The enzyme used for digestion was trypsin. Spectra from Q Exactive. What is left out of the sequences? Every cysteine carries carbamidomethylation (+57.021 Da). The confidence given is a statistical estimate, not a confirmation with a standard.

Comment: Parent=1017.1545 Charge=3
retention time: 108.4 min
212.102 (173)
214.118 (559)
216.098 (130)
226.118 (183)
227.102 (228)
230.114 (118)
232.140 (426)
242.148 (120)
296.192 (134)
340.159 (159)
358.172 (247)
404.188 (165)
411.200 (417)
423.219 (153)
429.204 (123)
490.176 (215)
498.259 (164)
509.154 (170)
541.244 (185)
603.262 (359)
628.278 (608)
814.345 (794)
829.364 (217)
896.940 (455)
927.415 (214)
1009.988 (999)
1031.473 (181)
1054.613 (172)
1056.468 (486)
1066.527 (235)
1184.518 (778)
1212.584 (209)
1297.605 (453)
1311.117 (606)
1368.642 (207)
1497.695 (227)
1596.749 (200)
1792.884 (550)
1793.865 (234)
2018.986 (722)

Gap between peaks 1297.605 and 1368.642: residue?
Measured gap 71.037 versus residue mass 71.037: a match to alanine (A).

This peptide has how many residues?
30 amino acid residues.

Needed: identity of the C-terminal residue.
Arginine (R)

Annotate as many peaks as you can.
232.14,y2
404.19,y4
541.24,y5
628.28,y6
814.35,y8
927.42,y9
1056.47,y10
1184.52,y11
1297.61,y12
1368.64,y13
1497.70,y14
1596.75,y15
1792.88,y17
896.94,y17++
2018.99,y19
1009.99,y19++
1066.53,y20++
1311.12,y24++
214.12,b3
429.20,b6
1031.47,b11
411.20,b6-H2O
216.10,internal-AGS
227.10,internal-PE
242.15,internal-LQ
423.22,internal-PEPV
490.18,internal-PTMC
603.26,internal-PTMCL

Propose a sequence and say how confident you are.
  AAAAGSPTMCLPEPVVEALQELGESHGDGR 99%